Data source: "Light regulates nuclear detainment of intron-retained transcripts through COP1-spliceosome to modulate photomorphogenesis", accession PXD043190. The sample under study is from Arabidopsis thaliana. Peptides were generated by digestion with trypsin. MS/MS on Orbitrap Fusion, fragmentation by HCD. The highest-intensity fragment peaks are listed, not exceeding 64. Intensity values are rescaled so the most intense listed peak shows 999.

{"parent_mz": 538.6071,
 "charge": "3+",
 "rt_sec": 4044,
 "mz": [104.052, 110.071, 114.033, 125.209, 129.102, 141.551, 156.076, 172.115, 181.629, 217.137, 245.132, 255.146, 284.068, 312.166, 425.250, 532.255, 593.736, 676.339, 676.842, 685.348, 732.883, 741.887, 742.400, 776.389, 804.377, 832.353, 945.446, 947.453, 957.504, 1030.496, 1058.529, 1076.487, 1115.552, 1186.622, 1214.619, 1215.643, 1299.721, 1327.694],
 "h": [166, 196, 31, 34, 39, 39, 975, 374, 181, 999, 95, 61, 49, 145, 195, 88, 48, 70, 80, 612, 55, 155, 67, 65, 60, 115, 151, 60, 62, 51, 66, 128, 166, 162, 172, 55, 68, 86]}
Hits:
  MIYRPDNGEILGVH: almost certain, 99%
Elemental formula: C71H112N20O21S | Calculated monoisotopic mass: 1612.8032 Da | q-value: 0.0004 | Measured neutral mass: 1612.799 Da | Residues whose order the peaks leave open: Y3-D6, N7-G8
Annotation:
  104.052 Imm-M
  110.071 Imm-H
  156.076 y1+
  217.137 a2+
  245.132 b2+
  255.146 y2+
  312.166 y3+
  425.250 y4+
  532.255 internal YRPD
  676.339 y12-H2O++
  676.842 y12-NH3++
  685.348 y12++
  732.883 y13-H2O++
  741.887 y13++
  776.389 b6+
  947.453 b8+
  1076.487 b9+